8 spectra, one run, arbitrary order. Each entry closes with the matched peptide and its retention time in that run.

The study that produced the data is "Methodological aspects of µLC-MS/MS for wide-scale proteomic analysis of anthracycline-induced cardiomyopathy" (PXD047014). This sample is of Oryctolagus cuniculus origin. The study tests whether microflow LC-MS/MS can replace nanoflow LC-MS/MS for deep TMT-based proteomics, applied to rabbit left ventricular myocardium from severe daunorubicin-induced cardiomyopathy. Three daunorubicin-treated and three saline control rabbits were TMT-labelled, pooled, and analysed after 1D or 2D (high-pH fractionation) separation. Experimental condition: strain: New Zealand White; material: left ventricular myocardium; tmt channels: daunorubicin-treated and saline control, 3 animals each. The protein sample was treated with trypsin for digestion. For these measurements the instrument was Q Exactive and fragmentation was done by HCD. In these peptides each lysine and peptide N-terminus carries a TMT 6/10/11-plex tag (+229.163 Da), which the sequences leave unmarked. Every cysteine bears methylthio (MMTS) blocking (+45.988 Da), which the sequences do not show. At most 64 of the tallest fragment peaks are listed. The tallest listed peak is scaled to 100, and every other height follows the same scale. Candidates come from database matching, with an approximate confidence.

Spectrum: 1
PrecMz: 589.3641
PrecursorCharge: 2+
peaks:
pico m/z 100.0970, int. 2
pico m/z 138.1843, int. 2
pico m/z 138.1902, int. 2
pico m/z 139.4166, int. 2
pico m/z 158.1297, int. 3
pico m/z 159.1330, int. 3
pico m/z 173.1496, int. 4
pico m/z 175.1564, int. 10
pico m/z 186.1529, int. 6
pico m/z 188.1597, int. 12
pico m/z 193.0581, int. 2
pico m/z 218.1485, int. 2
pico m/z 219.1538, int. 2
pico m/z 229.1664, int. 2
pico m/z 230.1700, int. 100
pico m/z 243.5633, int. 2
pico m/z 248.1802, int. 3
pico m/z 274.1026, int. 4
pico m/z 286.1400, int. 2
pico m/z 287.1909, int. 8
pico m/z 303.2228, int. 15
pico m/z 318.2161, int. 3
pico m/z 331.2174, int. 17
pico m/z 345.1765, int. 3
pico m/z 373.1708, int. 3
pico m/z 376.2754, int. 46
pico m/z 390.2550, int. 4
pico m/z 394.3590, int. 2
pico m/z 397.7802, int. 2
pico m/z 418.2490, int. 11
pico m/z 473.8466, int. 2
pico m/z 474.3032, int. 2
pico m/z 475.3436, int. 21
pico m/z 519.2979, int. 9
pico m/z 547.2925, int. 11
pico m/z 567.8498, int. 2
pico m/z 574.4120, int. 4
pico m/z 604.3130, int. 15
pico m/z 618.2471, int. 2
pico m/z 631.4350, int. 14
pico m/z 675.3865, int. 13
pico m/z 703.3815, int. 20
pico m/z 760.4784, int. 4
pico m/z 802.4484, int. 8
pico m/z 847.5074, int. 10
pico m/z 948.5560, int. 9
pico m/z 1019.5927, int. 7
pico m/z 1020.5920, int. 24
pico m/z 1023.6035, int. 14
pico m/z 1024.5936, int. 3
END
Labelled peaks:
376.2754  y1
475.3436  y2
574.4120  y3
631.4350  y4
760.4784  y5
847.5074  y6
331.2174  b1
418.2490  b2
547.2925  b3
604.3130  b4
703.3815  b5
802.4484  b6
303.2228  a1
390.2550  a2
519.2979  a3
675.3865  a5
274.1026  internal-SEG
286.1400  internal-EGV
373.1708  internal-SEGV
230.1700  whole tag
Interpretation: TSEGVVK (0.99)
Recorded at 34.9 min

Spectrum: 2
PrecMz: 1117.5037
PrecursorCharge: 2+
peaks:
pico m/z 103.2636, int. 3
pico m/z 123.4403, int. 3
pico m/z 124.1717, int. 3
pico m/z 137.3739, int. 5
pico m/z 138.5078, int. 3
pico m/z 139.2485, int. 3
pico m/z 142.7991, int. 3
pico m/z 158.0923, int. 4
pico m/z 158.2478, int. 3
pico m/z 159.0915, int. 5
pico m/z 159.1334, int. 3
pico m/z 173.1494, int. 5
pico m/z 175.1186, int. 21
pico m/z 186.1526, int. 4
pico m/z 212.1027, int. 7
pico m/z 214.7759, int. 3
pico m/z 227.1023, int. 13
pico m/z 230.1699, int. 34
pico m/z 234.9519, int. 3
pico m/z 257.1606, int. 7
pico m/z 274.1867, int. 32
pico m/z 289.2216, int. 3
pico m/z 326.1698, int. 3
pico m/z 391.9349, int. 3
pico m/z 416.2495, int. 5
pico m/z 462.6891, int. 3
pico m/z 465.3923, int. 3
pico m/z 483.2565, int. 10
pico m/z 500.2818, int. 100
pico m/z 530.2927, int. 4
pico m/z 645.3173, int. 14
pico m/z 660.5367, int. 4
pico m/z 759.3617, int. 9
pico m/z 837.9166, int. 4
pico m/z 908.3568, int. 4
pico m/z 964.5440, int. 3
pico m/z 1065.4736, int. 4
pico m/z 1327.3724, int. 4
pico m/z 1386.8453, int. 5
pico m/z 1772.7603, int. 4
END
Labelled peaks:
175.1186  y1
274.1867  y2
500.2818  y4
416.2495  b1
530.2927  b2
645.3173  b3
759.3617  b4
908.3568  b5
158.0923  y1-NH3
257.1606  y2-NH3
483.2565  y4-NH3
212.1027  internal-PN
227.1023  internal-PE
326.1698  internal-PEV
159.0915  immonium W
230.1699  whole tag
Interpretation: WNDNCPNWNTVDPEVR (0.99)
Recorded at 71.3 min

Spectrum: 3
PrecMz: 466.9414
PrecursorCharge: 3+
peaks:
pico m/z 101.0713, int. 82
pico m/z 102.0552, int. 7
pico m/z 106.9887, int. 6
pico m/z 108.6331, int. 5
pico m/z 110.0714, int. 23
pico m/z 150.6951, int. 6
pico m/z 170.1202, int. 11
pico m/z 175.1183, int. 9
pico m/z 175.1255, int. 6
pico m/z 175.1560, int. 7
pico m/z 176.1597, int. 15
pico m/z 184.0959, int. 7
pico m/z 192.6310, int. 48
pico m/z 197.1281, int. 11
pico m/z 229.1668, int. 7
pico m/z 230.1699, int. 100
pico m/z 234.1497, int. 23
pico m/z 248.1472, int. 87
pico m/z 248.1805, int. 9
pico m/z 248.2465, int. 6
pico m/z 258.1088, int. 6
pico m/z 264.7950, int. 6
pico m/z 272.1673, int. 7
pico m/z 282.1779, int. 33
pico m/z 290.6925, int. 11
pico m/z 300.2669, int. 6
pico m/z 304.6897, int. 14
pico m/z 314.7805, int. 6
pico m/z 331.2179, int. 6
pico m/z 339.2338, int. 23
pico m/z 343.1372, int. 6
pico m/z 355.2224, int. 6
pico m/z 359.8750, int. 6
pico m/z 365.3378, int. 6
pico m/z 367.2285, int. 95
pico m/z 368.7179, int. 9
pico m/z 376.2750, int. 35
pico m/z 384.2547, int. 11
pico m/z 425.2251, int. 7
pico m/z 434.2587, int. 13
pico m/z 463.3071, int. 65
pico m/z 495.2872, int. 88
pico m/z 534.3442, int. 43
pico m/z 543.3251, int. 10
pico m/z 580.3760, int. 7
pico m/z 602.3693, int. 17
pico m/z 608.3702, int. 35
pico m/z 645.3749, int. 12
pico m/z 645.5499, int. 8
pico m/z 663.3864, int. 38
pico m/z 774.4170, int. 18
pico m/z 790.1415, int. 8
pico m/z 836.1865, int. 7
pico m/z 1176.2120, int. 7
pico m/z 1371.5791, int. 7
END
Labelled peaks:
376.2750  y1
463.3071  y2
534.3442  y3
663.3864  y4
367.2285  b1
495.2872  b2
248.1472  b2 2+
608.3702  b3
304.6897  b3 2+
368.7179  b4 2+
645.3749  y4-H2O
774.4170  y5-NH3
339.2338  a1
580.3760  a3
258.1088  internal-QE
101.0713  immonium Q
102.0552  immonium E
110.0714  immonium H
230.1699  whole tag
Interpretation: HQLQEASK (0.99)
Recorded at 27.1 min

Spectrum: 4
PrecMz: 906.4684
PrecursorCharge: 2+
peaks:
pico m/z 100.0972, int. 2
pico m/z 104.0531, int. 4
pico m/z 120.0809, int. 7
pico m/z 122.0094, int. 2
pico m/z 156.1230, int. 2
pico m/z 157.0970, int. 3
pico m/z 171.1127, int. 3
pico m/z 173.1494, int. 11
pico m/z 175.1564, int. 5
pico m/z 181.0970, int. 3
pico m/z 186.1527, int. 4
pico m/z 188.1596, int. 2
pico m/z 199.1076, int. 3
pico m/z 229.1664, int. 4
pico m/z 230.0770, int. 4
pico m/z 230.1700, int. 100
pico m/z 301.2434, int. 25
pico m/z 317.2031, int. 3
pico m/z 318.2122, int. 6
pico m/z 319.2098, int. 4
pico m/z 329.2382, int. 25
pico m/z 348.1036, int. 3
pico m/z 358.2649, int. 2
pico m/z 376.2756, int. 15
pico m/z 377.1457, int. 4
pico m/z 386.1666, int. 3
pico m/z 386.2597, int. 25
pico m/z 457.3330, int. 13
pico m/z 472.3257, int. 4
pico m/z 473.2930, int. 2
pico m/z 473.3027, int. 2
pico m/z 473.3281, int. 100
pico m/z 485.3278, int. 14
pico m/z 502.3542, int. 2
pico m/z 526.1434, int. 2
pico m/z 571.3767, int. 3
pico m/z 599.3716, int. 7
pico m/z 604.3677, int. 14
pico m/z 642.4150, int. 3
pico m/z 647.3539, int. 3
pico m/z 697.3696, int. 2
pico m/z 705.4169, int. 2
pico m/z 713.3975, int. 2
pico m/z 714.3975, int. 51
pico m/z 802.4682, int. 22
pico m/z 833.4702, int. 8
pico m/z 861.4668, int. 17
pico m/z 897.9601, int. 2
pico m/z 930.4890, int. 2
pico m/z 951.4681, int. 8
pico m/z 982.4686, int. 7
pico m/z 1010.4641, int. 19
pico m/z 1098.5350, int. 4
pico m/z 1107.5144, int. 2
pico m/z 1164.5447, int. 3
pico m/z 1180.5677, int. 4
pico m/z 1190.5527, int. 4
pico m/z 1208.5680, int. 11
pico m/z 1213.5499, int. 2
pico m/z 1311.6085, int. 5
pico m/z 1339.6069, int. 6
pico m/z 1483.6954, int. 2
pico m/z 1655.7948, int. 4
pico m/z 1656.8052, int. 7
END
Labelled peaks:
376.2756  y1
473.3281  y2
604.3677  y3
705.4169  y4
802.4682  y5
951.4681  y6
1098.5350  y7
1483.6954  y11
329.2382  b1
386.2597  b2
485.3278  b3
599.3716  b4
714.3975  b5
861.4668  b6
1010.4641  b7
1107.5144  b8
1208.5680  b9
1339.6069  b10
697.3696  b5-NH3
1190.5527  b9-H2O
301.2434  a1
358.2649  a2
457.3330  a3
571.3767  a4
833.4702  a6
982.4686  a7
1180.5677  a9
1311.6085  a10
897.9601  p-NH3 2+
157.0970  internal-GV
171.1127  internal-PT-CO
181.0970  internal-PT-H2O
199.1076  internal-PT
230.0770  internal-ND
348.1036  internal-CPT
377.1457  internal-NDF
386.1666  internal-GVND
526.1434  internal-NDFC
104.0531  immonium M
120.0809  immonium F
230.1700  whole tag
Interpretation: VGVNDFCPTMPK (0.99)
Recorded at 78.8 min

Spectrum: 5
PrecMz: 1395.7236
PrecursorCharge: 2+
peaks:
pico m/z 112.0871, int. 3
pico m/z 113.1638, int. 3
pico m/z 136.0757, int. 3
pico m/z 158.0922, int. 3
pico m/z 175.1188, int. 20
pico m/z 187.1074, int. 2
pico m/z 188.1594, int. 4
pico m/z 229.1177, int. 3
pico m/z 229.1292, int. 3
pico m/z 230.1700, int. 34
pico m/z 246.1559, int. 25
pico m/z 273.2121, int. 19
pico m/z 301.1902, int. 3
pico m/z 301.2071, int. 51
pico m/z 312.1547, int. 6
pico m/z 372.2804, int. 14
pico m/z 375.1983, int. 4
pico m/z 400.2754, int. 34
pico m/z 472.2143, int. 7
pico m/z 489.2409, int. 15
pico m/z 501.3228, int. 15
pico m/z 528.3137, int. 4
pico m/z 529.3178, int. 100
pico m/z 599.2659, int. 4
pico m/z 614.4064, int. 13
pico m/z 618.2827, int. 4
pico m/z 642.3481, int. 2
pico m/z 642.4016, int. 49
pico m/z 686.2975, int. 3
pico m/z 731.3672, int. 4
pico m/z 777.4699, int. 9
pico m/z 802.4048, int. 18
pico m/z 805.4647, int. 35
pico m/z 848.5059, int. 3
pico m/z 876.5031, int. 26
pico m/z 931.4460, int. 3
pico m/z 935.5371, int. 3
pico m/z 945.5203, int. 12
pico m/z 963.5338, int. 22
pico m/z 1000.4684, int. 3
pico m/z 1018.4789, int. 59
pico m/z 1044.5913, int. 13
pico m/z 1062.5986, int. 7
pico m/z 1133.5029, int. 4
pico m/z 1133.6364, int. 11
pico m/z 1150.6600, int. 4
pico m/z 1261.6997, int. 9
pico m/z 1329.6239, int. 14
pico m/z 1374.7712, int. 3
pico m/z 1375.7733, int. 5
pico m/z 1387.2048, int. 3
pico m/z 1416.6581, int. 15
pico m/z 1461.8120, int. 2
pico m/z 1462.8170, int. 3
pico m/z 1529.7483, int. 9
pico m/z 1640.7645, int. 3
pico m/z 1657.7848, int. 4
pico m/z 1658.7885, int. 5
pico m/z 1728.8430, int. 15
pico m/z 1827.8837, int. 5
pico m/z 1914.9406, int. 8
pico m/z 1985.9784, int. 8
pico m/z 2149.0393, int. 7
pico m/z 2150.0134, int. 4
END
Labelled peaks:
175.1188  y1
246.1559  y2
375.1983  y3
489.2409  y4
618.2827  y5
731.3672  y6
802.4048  y7
931.4460  y8
1018.4789  y9
1133.5029  y10
1329.6239  y12
1416.6581  y13
1529.7483  y14
1728.8430  y16
1914.9406  y18
1985.9784  y19
2149.0393  y20
301.2071  b1
400.2754  b2
529.3178  b3
642.4016  b4
805.4647  b5
876.5031  b6
963.5338  b7
1062.5986  b8
1133.6364  b9
1261.6997  b10
1374.7712  b11
1461.8120  b12
158.0922  y1-NH3
229.1292  y2-NH3
472.2143  y4-NH3
1000.4684  y9-H2O
1640.7645  y15-NH3
945.5203  b7-H2O
1044.5913  b8-H2O
273.2121  a1
372.2804  a2
501.3228  a3
614.4064  a4
777.4699  a5
848.5059  a6
935.5371  a7
1387.2048  p-NH3 2+
187.1074  internal-SV
229.1177  internal-VE
312.1547  internal-PVD
599.2659  internal-PVDSEA
112.0871  immonium R-NH3
136.0757  immonium Y
230.1700  whole tag
1375.7733  b11 iso1
1462.8170  b12 iso1
Interpretation: AVEIYASVAQLSPVDSEALENEAR (0.99)
Recorded at 81.7 min

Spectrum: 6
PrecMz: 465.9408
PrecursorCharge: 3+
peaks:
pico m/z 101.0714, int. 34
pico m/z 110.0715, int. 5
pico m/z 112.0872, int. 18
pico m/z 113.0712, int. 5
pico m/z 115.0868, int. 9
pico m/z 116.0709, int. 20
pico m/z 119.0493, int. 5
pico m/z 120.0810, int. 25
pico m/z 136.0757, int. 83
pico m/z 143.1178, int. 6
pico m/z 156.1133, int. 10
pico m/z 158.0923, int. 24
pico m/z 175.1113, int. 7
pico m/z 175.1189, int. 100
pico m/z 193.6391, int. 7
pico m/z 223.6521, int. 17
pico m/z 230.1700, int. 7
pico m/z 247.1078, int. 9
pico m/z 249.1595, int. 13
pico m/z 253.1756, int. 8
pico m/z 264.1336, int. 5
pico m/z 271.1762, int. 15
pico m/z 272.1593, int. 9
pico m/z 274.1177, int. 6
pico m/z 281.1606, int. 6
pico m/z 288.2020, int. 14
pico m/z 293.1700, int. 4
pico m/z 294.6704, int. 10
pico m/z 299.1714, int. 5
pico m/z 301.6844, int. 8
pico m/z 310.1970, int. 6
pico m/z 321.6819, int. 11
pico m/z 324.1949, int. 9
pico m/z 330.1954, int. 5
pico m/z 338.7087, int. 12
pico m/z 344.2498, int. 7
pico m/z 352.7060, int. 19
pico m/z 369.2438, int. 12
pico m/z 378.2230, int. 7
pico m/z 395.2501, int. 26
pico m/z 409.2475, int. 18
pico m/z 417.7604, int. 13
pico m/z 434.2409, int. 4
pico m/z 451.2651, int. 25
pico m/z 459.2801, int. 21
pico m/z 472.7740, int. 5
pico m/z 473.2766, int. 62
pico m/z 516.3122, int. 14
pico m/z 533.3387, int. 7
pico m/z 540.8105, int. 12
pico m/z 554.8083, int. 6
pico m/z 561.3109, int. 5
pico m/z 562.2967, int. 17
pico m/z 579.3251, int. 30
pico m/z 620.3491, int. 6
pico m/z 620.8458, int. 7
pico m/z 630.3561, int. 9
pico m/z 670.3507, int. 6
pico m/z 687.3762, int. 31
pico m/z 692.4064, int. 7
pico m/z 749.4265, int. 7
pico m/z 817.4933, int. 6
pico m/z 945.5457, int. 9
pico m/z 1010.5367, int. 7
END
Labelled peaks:
175.1189  y1
288.2020  y2
451.2651  y3
579.3251  y4
692.4064  y5
749.4265  y6
1010.5367  y8
193.6391  b1 2+
533.3387  b2
324.1949  b3 2+
352.7060  b4 2+
817.4933  b5
409.2475  b5 2+
945.5457  b6
473.2766  b6 2+
554.8083  b7 2+
158.0923  y1-NH3
271.1762  y2-NH3
434.2409  y3-NH3
561.3109  y4-H2O
562.2967  y4-NH3
516.3122  b2-NH3
630.3561  b3-NH3
687.3762  b4-NH3
299.1714  internal-GLQ
101.0714  immonium Q
112.0872  immonium R-NH3
120.0810  immonium F
136.0757  immonium Y
230.1700  whole tag
Interpretation: RFNGLQYLR (0.99)
Recorded at 53.7 min

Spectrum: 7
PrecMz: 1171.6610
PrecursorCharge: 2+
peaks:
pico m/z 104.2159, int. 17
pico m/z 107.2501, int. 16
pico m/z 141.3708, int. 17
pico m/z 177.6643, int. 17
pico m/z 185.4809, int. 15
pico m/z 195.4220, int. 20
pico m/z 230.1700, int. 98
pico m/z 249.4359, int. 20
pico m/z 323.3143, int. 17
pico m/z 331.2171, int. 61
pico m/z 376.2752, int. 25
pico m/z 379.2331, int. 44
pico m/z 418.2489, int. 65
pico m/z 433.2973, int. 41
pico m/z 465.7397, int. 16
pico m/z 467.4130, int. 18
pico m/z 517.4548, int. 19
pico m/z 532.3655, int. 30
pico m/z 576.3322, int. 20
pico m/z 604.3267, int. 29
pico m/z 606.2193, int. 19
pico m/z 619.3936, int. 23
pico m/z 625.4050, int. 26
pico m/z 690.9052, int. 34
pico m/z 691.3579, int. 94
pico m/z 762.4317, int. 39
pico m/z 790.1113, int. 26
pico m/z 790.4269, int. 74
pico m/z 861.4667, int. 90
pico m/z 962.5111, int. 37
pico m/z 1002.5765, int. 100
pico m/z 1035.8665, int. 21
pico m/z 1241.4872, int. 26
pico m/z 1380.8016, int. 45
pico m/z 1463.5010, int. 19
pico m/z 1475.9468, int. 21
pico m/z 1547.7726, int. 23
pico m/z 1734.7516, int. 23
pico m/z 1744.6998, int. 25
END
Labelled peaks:
376.2752  y1
433.2973  y2
532.3655  y3
619.3936  y4
1002.5765  y8
1380.8016  y12
690.9052  y12 2+
331.2171  b1
418.2489  b2
604.3267  b3
691.3579  b4
790.4269  b5
861.4667  b6
962.5111  b7
576.3322  a3
762.4317  a5
379.2331  internal-PPLA
230.1700  whole tag
Interpretation: TSWSVATPPLAPAQSSVGK (0.99)
Recorded at 70.2 min

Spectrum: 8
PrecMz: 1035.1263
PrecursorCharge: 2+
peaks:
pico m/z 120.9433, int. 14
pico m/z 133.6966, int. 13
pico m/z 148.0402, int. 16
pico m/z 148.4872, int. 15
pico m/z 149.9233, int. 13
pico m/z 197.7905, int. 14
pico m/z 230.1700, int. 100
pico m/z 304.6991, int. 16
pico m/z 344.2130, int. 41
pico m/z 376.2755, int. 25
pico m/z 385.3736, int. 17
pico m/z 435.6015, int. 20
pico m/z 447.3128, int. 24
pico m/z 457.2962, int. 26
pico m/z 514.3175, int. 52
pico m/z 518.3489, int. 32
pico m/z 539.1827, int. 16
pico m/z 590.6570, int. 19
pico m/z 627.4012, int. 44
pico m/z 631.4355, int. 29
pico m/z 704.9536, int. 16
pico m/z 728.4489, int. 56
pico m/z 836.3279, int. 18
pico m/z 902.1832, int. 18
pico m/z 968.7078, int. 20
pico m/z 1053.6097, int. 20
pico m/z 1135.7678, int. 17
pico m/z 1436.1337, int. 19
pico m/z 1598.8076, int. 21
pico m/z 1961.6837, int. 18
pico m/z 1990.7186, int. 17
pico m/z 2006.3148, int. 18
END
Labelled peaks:
376.2755  y1
447.3128  y2
518.3489  y3
631.4355  y4
344.2130  b1
457.2962  b2
514.3175  b3
627.4012  b4
728.4489  b5
1053.6097  b8
230.1700  whole tag
Interpretation: NLGLTPLDQGSLLAAK (0.99)
Recorded at 81.0 min